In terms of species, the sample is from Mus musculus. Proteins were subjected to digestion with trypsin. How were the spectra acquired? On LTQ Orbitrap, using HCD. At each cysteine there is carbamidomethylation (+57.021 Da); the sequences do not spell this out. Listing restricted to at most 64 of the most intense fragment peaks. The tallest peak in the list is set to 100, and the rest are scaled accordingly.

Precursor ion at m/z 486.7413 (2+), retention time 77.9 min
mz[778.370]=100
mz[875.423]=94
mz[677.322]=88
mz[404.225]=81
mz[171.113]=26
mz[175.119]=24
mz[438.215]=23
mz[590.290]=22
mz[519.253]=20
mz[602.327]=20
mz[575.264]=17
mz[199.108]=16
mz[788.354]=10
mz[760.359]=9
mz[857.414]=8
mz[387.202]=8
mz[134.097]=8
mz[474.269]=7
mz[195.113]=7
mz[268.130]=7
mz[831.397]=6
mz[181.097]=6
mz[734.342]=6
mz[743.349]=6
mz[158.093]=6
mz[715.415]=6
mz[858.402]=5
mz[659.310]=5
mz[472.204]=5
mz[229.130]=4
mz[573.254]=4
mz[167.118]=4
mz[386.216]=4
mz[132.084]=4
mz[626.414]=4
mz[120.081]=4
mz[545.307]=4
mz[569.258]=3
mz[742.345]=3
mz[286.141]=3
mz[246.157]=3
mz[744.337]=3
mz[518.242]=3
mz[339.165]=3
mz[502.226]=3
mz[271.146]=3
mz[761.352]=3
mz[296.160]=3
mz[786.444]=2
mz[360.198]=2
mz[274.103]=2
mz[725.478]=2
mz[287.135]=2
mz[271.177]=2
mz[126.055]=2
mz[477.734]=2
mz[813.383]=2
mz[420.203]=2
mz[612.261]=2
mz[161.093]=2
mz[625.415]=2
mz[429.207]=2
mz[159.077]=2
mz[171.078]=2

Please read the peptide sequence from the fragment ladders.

Precursor (2+) at m/z 486.7413: neutral mass 971.468 Da.

y ladder, starting at 19.018 for water plus a proton, read from the C-terminus:
y1 175.119: +156.101 = R
y2 246.157: +71.038 = A
y4 404.225: +158.068 = a gap that fits A + S, or G + T (order open)
y5 519.253: +115.028 = D
y6 590.290: +71.037 = A
y7 677.322: +87.032 = S
y8 778.370: +101.048 = T
y9 875.423: +97.053 = P
Step from the last y ion to MH+: 97.05 = P

b series read N-terminus first; origin at a proton (1.007):
b2 195.113: +194.106 = possibly P + P
b3 296.160: +101.047 = T
b(n) 569.258: +273.098 = a gap that fits C(+57.02) + L/I, or S + W (order open)

These singly charged ions give only part of the sequence: PPTSAD[gap 158.068]AR.

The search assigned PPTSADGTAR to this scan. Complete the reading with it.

158.068: GT, 158.069 by calculation
Whole peptide: calculated 971.467 Da, measured 971.468.

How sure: 99%
Peak assignments: y8 778.370, y9 875.423, y7 677.322, y4 404.225, int. PT-CO 171.113, y1 175.119, y9++ 438.215, y6 590.290, y5 519.253, int. PT 199.108, y8-H2O 760.359, y9-H2O 857.414, y4-NH3 387.202, b2 195.113, int. PTS-H2O 268.130, int. PT-H2O 181.097, y1-NH3 158.093, y9-NH3 858.402, y7-H2O 659.310, int. PTSAD 472.204, y2-NH3 229.130, a2 167.118, y4-H2O 386.216, b6 569.258, int. PTS 286.141, y2 246.157, y7++ 339.165, y5-NH3 502.226, b3 296.160, int. SAD 274.103, y6-NH3++ 287.135, prec-H2O++ 477.734, y9-H2O++ 429.207, int. SA 159.077